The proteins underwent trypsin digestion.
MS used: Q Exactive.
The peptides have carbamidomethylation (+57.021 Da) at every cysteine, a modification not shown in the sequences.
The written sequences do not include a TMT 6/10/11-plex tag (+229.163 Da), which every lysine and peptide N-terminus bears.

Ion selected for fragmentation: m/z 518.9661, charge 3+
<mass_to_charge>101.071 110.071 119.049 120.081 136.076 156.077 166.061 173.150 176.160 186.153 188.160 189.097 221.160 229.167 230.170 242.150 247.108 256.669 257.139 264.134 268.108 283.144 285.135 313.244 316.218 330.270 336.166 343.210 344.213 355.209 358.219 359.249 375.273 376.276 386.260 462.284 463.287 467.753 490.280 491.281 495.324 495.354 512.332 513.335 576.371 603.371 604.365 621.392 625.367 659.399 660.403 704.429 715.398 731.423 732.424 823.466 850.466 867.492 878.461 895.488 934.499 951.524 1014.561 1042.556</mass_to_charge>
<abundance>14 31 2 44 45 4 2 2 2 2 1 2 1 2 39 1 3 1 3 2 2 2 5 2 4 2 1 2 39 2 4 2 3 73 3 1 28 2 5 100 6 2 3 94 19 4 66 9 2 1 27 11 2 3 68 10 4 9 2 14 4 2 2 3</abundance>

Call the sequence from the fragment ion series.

Converting the precursor at m/z 518.9661 (3+) to neutral mass gives 1553.876 Da.

Reading the y ions from the C-terminus, with water plus a proton (19.018) as the start:
y1 376.276: +357.258 = K(+229.16)
y2 513.335: +137.059 = H
y3 660.403: +147.068 = F
y4 823.466: +163.063 = Y
y5 951.524: +128.058 = Q
MH+ minus the last y ion: 603.36 = an open gap

The b ions, taken from the N-terminus, build up from a proton (1.007):
b1 344.213: +343.206 = N with the terminal +229.16
b2 491.281: +147.068 = F
b3 604.365: +113.084 = L/I
b4 732.424: +128.059 = Q
b5 895.488: +163.064 = Y
b6 1042.556: +147.068 = F
From the last b ion to the whole peptide (MH+ - H2O): 494.32 = a gap that fits H + K(+229.16) (order open)

For the matched peptide, NFIQYFHK, the calculated mass is 1553.876 Da. The steps do not tell L from I, so the letters chosen there are not shown by the ladders.

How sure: 99%
Peak assignments: {"491.28": "b2", "513.34": "y2", "376.28": "y1", "732.42": "b4", "604.37": "b3", "136.08": "immonium Y", "120.08": "immonium F", "344.21": "b1", "230.17": "tag ion", "110.07": "immonium H", "463.29": "a2", "660.40": "y3", "576.37": "a3", "895.49": "b5", "101.07": "immonium Q", "704.43": "a4", "823.47": "y4", "867.49": "a5", "495.32": "y2-H2O", "285.14": "internal FH", "934.50": "y5-NH3", "316.22": "a1", "1042.56": "b6", "257.14": "internal FH-CO", "1014.56": "a6", "951.52": "y5", "359.25": "y1-NH3", "878.46": "b5-NH3", "467.75": "y5-NH3^2", "715.40": "b4-NH3", "242.15": "internal IQ"}